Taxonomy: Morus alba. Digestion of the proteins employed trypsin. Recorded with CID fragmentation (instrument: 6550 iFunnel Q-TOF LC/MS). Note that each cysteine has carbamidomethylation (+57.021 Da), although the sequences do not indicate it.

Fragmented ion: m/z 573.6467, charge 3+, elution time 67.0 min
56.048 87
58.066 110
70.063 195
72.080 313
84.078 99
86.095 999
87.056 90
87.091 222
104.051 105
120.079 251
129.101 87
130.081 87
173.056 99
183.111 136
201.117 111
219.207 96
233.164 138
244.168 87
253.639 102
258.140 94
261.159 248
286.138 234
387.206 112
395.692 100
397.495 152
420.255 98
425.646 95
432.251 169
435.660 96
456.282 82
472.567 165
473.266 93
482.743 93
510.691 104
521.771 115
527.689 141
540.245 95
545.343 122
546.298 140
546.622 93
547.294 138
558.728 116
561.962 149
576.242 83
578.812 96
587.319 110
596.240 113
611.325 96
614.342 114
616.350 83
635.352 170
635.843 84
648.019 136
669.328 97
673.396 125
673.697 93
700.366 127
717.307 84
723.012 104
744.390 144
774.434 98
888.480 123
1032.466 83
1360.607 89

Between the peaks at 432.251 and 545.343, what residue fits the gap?
For a gap of 113.092, the match is leucine or isoleucine (L/I), with residue mass 113.084.

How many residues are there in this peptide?
15 residues.

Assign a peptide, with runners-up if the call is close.
GDLFLADVNTQLK[Carbamyl]NK
Reliability: 85%
Alternative assignments: other - 15%

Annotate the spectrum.
* 261.159 = y2
* 432.251 = y3
* 545.343 = y4
* 673.396 = y5
* 774.434 = y6
* 888.480 = y7
* 587.319 = y10 2+
* 173.056 = b2
* 286.138 = b3
* 546.298 = b5
* 129.101 = y1-H2O
* 578.812 = y10-NH3 2+
* 635.352 = y11-NH3 2+
* 258.140 = a3
* 72.080 = imm V
* 86.095 = imm L/I
* 87.056 = imm N
* 120.079 = imm F

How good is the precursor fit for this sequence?
Computed m/z 573.6406, giving +10.7 ppm error.